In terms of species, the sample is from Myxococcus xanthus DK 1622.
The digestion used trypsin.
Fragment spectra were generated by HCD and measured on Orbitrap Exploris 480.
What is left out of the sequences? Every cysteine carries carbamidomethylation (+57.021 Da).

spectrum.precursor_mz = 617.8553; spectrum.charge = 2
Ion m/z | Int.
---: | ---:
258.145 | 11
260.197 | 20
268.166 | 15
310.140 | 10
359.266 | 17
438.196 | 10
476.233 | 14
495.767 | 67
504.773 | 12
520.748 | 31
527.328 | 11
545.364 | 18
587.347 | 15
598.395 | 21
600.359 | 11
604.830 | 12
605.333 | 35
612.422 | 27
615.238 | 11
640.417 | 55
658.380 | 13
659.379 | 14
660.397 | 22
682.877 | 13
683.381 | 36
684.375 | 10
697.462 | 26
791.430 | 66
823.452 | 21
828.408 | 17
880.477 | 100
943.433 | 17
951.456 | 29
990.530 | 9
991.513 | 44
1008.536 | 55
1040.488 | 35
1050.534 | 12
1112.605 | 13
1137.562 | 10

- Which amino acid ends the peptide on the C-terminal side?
  Lysine (K).

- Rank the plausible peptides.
  * LLQGYDSVVLK (0.99)

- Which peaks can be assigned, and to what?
  260.197 y2
359.266 y3
495.767 y9-H2O^2
504.773 y9^2
545.364 y5
660.397 y6
823.452 y7
880.477 y8
990.530 y9-H2O
991.513 y9-NH3
1008.536 y9

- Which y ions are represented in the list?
  y2, y3, y5, y6, y7, y8 and y9.